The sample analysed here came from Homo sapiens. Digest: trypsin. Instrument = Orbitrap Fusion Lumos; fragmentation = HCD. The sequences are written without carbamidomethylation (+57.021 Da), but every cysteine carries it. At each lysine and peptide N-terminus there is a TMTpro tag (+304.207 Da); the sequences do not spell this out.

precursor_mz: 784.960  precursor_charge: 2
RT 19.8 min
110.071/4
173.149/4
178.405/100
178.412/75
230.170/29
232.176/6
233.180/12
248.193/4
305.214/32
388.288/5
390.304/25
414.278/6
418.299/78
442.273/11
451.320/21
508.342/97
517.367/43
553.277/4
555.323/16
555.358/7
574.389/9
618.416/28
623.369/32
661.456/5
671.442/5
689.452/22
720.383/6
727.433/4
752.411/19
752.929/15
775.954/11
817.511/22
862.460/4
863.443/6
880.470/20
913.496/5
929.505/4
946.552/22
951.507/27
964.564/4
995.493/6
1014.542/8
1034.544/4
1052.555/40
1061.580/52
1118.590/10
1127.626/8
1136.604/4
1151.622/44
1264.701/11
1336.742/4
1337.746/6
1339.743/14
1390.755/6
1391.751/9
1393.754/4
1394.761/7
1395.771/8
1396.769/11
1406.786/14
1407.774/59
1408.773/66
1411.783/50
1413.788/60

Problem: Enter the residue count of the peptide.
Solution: 9 amino acid residues.

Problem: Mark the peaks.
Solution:
* 451.320 = y(1)
* 508.342 = y(2)
* 623.369 = y(3)
* 752.411 = y(4)
* 880.470 = y(5)
* 951.507 = y(6)
* 1052.555 = y(7)
* 1151.622 = y(8)
* 418.299 = b(1)
* 517.367 = b(2)
* 618.416 = b(3)
* 689.452 = b(4)
* 817.511 = b(5)
* 946.552 = b(6)
* 1061.580 = b(7)
* 862.460 = y(5)-18
* 863.443 = y(5)-17
* 1034.544 = y(7)-18
* 671.442 = b(4)-18
* 390.304 = a(1)
* 661.456 = a(4)
* 775.954 = precursor-18^2+
* 305.214 = tag ion

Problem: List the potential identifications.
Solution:
* IVTAQEN[Deamidated]GK | very strong